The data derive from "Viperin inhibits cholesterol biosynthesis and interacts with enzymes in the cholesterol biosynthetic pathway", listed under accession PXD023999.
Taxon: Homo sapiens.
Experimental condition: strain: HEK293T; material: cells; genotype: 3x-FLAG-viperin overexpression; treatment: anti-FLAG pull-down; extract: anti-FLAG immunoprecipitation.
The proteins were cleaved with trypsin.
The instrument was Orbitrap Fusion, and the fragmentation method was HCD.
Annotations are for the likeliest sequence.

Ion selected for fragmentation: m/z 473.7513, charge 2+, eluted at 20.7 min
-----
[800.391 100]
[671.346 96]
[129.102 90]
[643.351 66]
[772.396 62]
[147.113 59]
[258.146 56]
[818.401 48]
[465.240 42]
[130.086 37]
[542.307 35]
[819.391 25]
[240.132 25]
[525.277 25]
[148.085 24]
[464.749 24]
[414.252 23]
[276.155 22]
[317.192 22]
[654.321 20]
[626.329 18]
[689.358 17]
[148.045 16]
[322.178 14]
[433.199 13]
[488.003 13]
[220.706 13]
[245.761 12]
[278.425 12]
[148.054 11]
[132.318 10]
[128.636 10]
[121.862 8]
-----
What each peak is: y1 +K (147.11), y2 +E (276.16), b3 +RKE (414.25), b4 +Q (542.31), b5 +E (671.35), b6 +E (800.39), y1-H2O (129.10), y1-NH3 (130.09), y2-H2O (258.15), b4-NH3 (525.28), b5-NH3 (654.32), a5 (643.35), a6 (772.40), p-H2O^2+ (464.75), p-NH3^2+ (465.24)
Leading candidate: RKEQEEK
Probability correct: 60%
Not ruled out: something unlisted (40%)
Neutral mass: 945.488 Da